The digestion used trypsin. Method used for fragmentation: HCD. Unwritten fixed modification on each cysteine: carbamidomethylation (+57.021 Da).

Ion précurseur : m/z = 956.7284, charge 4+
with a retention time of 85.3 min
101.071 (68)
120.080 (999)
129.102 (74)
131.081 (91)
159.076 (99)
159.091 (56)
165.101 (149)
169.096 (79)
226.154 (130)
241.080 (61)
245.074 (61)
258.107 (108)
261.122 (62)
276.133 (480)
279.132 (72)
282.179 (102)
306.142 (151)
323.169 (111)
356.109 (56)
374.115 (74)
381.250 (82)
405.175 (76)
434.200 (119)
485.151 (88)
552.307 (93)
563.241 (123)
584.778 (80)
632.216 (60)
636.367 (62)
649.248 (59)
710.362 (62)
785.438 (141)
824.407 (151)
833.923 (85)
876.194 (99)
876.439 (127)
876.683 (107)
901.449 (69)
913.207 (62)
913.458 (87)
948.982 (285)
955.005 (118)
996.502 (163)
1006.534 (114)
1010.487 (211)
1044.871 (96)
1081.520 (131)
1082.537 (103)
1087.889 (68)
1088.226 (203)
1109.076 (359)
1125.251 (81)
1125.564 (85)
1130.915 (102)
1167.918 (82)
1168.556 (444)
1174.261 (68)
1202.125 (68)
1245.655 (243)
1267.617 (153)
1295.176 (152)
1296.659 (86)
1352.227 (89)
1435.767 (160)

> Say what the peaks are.
imm Q 101.071, imm F 120.080, y1-H2O 129.102, a2 131.081, b2 159.076, imm W 159.091, int PA 169.096, int PK 226.154, int ED 245.074, int QE 258.107, int FQ 276.133, int PAL 282.179, b3 306.142, int PALV 381.250, int FQE 405.175, b4 434.200, b5 563.241, y11 2+ 584.778, y7 710.362, y8 824.407, y20 2+ 996.502, y30 3+ 1006.534, y9 1010.487, y31 3+ 1044.871, y10 1081.520, y32 3+ 1087.889, y32 3+ isotope 1088.226, y22 2+ 1109.076, y33 3+ 1130.915, y11 1168.556, y24 2+ 1202.125, y25 2+ 1245.655, y12 1267.617, y26 2+ 1295.176, y29 2+ 1435.767

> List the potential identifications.
SAFQEEDFPALVSSVPKPGTAPTSLVSAWNSSSSSKK (high)

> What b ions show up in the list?
b2, b3, b4 and b5.

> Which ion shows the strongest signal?
At m/z 120.080: imm F, corresponding to the immonium ion of phenylalanine.